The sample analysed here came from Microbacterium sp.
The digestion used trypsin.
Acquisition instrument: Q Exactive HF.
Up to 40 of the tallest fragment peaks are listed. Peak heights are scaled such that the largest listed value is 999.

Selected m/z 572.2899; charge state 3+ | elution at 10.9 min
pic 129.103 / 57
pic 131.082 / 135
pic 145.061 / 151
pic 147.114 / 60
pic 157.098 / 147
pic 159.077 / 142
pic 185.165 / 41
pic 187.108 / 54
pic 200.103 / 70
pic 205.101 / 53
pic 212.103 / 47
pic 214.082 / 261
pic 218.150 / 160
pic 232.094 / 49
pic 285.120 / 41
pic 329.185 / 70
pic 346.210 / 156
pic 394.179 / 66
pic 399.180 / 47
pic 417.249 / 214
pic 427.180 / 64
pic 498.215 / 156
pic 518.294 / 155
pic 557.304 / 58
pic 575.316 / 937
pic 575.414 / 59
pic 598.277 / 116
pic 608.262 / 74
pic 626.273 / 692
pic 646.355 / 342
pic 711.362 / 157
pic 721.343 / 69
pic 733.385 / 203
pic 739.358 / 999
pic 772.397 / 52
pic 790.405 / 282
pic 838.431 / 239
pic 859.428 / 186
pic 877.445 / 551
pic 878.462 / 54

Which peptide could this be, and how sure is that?
TMGHAGAIVSGSAGTAQAK, very high, 99%

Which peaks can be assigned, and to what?
739.36 → b8
575.32 → y6
626.27 → b7
877.45 → y10
646.36 → y7
790.41 → y9
214.08 → internal SGS-H2O
838.43 → b9
417.25 → y4
733.39 → y8
859.43 → y10-H2O
218.15 → y2
711.36 → a8
498.22 → b5
346.21 → y3
518.29 → y5
145.06 → internal SG
159.08 → internal SA
131.08 → internal SA-CO
598.28 → a7
608.26 → b7-H2O
329.19 → y3-NH3
200.10 → internal AQ
721.34 → b8-H2O
427.18 → b4
147.11 → y1
557.30 → y6-H2O
129.10 → y1-H2O
187.11 → internal VS
205.10 → a2
772.40 → y9-H2O
232.09 → internal SGS
399.18 → a4

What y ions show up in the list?
y1, y2, y3, y4, y5, y6, y7, y8, y9 and y10.

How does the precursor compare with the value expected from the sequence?
m/z (calc) = 572.2895; error = +0.6 ppm.

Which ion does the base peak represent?
m/z 739.358 = b8; the first 8 residues (TMGHAGAI), charge 1+.

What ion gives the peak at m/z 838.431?
Ion: b9. m/z: 838.431. Corresponds to the first 9 residues (TMGHAGAIV), charge 1+.